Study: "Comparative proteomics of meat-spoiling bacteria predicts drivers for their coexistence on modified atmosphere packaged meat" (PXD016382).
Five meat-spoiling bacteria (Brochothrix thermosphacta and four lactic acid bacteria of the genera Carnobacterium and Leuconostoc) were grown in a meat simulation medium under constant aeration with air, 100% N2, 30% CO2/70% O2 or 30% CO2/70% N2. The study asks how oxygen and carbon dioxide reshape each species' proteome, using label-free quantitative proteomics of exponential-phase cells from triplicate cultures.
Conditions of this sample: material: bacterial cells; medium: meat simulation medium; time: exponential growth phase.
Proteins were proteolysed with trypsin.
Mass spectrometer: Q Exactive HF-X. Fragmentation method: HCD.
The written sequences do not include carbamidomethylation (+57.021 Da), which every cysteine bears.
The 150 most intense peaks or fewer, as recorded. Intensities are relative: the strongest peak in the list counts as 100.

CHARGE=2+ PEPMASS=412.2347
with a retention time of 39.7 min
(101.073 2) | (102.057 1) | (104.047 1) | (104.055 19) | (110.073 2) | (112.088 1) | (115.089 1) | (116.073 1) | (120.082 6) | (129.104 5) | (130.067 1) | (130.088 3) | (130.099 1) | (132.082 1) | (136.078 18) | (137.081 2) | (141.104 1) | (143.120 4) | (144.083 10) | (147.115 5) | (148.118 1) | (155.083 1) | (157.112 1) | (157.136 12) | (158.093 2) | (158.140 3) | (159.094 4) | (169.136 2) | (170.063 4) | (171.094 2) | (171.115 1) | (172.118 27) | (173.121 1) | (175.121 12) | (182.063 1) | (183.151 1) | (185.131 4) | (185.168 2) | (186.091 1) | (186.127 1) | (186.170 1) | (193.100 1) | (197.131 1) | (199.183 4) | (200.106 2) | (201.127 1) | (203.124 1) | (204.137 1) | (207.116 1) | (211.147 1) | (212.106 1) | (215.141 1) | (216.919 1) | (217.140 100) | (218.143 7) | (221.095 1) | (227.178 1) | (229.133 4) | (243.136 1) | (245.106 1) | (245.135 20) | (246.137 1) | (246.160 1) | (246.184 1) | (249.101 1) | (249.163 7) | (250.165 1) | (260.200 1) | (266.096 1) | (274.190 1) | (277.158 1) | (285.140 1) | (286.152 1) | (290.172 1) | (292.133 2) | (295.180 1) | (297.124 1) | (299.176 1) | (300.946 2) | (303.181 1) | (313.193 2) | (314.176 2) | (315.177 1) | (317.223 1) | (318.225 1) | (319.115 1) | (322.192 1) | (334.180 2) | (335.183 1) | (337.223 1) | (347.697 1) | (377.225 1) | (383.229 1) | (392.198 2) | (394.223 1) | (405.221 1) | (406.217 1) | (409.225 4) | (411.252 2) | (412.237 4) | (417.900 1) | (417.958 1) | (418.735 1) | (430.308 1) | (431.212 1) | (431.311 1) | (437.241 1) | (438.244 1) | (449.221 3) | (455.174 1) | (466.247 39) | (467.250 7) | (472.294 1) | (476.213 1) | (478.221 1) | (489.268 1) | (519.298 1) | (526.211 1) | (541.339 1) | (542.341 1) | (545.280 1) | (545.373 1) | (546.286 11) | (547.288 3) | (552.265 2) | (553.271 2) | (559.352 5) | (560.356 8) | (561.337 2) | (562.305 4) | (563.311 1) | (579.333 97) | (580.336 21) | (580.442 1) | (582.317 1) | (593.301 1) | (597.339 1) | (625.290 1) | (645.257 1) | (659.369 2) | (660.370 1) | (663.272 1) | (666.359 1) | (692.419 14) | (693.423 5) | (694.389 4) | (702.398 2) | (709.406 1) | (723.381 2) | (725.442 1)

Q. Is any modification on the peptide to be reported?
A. None to report.

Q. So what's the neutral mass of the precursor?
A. 822.455 Da, where the mass equals 2 times (m/z − 1.00728).

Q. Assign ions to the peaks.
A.
* 217.140 = a2
* 579.333 = y5
* 466.247 = y4
* 580.336 = y5 isotope
* 245.135 = b2
* 104.055 = M immonium
* 136.078 = Y immonium
* 692.419 = y6
* 175.121 = y1
* 218.143 = a2 isotope
* 467.250 = y4 isotope
* 693.423 = y6 isotope
* 143.120 = int. IG-CO
* 562.305 = y5-NH3
* 199.183 = int. II-CO
* 229.133 = y2-NH3
* 409.225 = y3
* 412.237 = parent++
* 449.221 = y4-NH3
* 158.093 = y1-NH3
* 334.180 = int. IGY
* 392.198 = y3-NH3
* 292.133 = int. GYA
* 137.081 = Y immonium isotope
* 171.115 = int. IG
* 227.178 = int. II
* 246.137 = b2 isotope
* 221.095 = int. GY
* 112.088 = R-NH3 immonium
* 246.160 = y2
* 193.100 = int. GY-CO
* 405.221 = int. IGYA
* 290.172 = y5++
* 563.311 = y5-NH3 isotope
* 157.112 = y1-H2O
* 335.183 = int. IGY isotope

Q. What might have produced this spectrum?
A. MIIGYAR, 99%

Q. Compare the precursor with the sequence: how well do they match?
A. The error is +15.3 ppm relative to the theoretical m/z of 412.2284.

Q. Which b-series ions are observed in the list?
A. b2.

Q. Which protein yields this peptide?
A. Resolvase (CKN69_13260, A0A2R8A4U3, Carnobacterium divergens), residues 1 to 7 (shared; other genes: 2).

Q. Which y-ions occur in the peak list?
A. y1, y2, y3, y4, y5 and y6.